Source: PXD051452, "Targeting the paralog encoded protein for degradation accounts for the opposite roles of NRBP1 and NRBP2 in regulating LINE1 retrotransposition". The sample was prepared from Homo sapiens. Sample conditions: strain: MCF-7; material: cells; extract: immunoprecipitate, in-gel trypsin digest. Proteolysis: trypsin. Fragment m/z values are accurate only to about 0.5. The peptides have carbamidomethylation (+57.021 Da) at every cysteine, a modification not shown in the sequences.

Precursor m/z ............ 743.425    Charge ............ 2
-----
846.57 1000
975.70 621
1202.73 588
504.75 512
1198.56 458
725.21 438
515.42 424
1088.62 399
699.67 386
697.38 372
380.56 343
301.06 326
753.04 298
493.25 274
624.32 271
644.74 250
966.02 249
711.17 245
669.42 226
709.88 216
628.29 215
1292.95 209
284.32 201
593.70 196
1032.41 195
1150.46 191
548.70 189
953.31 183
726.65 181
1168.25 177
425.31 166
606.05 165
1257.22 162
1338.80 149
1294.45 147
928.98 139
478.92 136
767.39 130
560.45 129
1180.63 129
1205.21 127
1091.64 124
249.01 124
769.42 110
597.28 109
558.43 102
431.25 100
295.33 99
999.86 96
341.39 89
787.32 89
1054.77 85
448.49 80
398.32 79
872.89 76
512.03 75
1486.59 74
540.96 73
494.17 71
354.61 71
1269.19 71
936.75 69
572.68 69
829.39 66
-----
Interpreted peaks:
m/z 515.42: y4
m/z 628.29: y5
m/z 699.67: y6
m/z 846.57: y7
m/z 975.70: y8
m/z 1088.62: y9
m/z 1202.73: y10
m/z 284.32: b2
m/z 398.32: b3
m/z 787.32: b6
m/z 1198.56: b10
m/z 829.39: y7-17
m/z 493.25: b4-18
m/z 769.42: b6-18
m/z 1180.63: b10-18
Best hit: [+42.0106]-LQNLEFALNLLR (confidence 0.55)